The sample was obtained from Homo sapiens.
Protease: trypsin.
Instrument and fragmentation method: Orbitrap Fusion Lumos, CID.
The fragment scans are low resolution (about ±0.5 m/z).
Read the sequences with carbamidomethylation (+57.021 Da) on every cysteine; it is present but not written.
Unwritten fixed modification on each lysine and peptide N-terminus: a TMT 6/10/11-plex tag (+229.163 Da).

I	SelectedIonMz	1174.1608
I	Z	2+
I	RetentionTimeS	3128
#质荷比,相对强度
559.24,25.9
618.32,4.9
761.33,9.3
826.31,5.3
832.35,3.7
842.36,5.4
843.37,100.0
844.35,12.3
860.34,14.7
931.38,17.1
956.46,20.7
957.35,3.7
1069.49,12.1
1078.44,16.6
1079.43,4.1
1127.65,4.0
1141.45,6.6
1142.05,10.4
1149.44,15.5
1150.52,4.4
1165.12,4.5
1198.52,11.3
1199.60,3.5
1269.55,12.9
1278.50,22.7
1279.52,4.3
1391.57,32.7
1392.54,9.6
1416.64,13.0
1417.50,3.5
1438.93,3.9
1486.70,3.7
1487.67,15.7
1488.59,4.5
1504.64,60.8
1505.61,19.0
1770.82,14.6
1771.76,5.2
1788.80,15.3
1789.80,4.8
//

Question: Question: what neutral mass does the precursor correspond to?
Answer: Take the m/z, subtract 1.00728, multiply what remains by 2, and you get 2346.307 Da.

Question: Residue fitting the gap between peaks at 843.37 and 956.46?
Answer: The gap comes to 113.09. The residue that fits is leucine or isoleucine (L/I), residue mass 113.08.

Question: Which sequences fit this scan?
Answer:
- TIDW(ox)VAFAEIIPQNQK, 90%

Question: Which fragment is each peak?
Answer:
b3 559.24
y3 618.32
b4 761.33
y5-17 826.31
a5 832.35
b5-18 842.36
y5 843.37
y5+i 844.35
b5 860.34
b6 931.38
y6 956.46
y6+i 957.35
y7 1069.49
b7 1078.44
b7+i 1079.43
b8 1149.44
b8+i 1150.52
p-18^2 1165.12
y8 1198.52
y8+i 1199.60
y9 1269.55
b9 1278.50
b9+i 1279.52
b10 1391.57
b10+i 1392.54
y10 1416.64
y10+i 1417.50
b11-18 1486.70
y11 1487.67
y11+i 1488.59
b11 1504.64
b11+i 1505.61
y13-18 1770.82
y13 1788.80
y13+i 1789.80

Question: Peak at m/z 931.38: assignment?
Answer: m/z 931.38 is identified as b6, representing the first 6 residues (TIDWVA), charge 1+.

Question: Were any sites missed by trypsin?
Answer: No missed sites.

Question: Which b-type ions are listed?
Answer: b3, b4, b5, b6, b7, b8, b9, b10 and b11.

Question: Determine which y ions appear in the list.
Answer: y3, y5, y6, y7, y8, y9, y10, y11 and y13.